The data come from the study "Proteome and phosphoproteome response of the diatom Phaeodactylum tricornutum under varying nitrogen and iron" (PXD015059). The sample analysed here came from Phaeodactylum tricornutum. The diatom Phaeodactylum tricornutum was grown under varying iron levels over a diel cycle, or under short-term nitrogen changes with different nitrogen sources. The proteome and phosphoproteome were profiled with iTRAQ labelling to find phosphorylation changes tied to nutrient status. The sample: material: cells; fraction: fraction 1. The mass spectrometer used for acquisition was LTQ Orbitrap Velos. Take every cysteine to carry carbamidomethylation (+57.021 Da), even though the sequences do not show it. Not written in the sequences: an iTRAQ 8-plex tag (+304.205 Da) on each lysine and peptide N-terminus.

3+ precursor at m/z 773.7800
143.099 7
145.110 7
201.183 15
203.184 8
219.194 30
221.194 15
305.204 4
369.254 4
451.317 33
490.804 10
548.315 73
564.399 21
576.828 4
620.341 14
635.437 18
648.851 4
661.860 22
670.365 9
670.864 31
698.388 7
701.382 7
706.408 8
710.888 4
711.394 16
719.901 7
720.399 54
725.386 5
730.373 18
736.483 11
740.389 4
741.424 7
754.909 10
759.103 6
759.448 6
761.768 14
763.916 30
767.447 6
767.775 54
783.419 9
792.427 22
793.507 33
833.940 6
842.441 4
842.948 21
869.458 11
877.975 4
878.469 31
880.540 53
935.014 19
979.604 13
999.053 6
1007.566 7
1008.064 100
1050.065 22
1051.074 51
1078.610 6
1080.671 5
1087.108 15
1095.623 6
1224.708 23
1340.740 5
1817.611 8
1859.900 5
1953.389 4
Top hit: KNEDGSTVSGTALK (confidence 0.99)
PTMs: only the fixed ones | Monoisotopic mass: 2318.3210 Da | Error: -1.2 ppm | Share of listed intensity explained: 60% | Cleavages seen: 12 of 13 | Order not fixed by the main ion series: N2-E3
Marked peaks:
- 548.315: b4²⁺
- 767.775: prec-H2O³⁺
- 720.399: b8²⁺
- 880.540: y6
- 451.317: y1
- 793.507: y5
- 670.864: b7²⁺
- 878.469: b12²⁺
- 763.916: b9²⁺
- 1224.708: y10
- 661.860: b7-H2O²⁺
- 792.427: b10²⁺
- 564.399: y2
- 842.948: b11²⁺
- 935.014: b13²⁺
- 635.437: y3
- 711.394: b8-H2O²⁺
- 620.341: b6²⁺
- 979.604: y7
- 869.458: b12-H2O²⁺
- 736.483: y4
- 490.804: b3²⁺
- 754.909: b9-H2O²⁺
- 670.365: y11²⁺
- 783.419: b10-H2O²⁺
- 833.940: b11-H2O²⁺
- 1095.623: b4
- 369.254: b1²⁺
- 576.828: b5²⁺